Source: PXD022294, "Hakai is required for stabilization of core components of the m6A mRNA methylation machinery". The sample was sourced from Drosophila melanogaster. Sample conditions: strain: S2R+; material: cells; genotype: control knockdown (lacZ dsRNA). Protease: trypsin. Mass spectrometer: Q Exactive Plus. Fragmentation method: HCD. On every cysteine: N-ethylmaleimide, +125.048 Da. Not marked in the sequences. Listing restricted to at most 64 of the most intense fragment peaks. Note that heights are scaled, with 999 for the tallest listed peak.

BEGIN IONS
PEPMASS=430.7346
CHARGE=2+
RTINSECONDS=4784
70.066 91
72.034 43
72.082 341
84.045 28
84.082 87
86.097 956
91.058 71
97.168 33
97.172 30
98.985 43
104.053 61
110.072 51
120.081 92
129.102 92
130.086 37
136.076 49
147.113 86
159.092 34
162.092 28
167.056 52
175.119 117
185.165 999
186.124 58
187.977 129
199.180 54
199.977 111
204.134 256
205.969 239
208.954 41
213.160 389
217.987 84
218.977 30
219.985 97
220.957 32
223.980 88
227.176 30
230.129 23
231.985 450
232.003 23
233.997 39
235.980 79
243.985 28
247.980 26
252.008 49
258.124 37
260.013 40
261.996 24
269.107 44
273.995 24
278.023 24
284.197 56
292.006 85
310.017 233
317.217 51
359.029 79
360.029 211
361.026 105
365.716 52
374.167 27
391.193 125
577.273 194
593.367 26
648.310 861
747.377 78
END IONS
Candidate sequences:
* LVAWSER [probable]
Calculated mass: 859.4552 Da
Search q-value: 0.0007
Interpreted peaks: {"a2": 185.17, "immonium L/I": 86.10, "y5": 648.31, "b2": 213.16, "immonium V": 72.08, "y4": 577.27, "y3": 391.19, "y1": 175.12, "y6": 747.38, "b3": 284.20, "int. AW": 258.12, "immonium W": 159.09, "immonium E-H2O": 84.05, "y3-NH3": 374.17, "int. AW-CO": 230.13}